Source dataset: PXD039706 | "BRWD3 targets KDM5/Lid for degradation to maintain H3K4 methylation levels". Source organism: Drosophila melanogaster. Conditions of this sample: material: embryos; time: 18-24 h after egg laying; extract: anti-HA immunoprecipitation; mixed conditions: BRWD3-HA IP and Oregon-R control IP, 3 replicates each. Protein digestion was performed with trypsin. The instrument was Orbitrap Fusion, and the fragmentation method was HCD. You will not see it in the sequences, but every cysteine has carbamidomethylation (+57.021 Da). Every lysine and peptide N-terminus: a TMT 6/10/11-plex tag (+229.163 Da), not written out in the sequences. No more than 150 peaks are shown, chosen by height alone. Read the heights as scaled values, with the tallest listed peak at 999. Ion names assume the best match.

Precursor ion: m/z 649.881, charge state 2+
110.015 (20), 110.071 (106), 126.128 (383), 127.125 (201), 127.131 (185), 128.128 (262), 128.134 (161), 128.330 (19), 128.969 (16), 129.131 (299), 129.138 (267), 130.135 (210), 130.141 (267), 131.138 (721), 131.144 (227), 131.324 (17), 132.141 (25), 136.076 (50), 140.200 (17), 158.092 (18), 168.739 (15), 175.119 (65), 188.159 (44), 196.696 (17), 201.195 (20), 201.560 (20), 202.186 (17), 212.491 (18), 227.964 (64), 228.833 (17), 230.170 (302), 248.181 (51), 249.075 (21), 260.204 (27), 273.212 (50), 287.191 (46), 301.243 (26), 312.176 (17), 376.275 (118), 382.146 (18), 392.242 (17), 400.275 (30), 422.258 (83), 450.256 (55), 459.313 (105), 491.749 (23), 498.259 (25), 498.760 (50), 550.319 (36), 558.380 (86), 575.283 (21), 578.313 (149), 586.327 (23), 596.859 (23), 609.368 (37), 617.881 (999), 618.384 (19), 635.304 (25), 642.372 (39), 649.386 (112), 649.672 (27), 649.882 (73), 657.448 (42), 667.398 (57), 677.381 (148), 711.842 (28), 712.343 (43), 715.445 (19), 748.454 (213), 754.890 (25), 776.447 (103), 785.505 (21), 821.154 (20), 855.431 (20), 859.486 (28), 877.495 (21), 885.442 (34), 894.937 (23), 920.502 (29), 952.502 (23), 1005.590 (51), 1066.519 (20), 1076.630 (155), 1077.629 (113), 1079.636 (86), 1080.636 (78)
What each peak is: 376.28 is y1 +K, 287.19 is b1 +G, 450.26 is b2 +Y, 578.31 is b3 +Q, 677.38 is b4 +V, 776.45 is b5 +V, 459.31 is y2-CH4SO, 558.38 is y3-CH4SO, 657.45 is y4-CH4SO, 785.51 is y5-CH4SO, 859.49 is b6-CH4SO, 422.26 is a2, 550.32 is a3, 649.39 is a4, 748.45 is a5, 617.88 is precursor-CH4SO(2+), 649.88 is precursor(2+), 136.08 is Y immonium, 230.17 is cleaved tag, 126.13 is reporter, 127.13 is reporter, 127.13 is reporter, 128.13 is reporter, 128.13 is reporter, 129.13 is reporter, 129.14 is reporter, 130.14 is reporter, 130.14 is reporter, 131.14 is reporter, 131.14 is reporter, 132.14 is reporter+i, 618.38 is precursor-CH4SO(2+)+i
Best hit: GYQVVM[Oxidation]K - very high, 98%
Mods: oxidation on M6
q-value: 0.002
From protein: Trifunctional enzyme subunit alpha, mitochondrial (Mtpalpha, Q9V397)
Position in protein: 396-402
Measured neutral mass: 1297.747 Da
Order taken from the database: none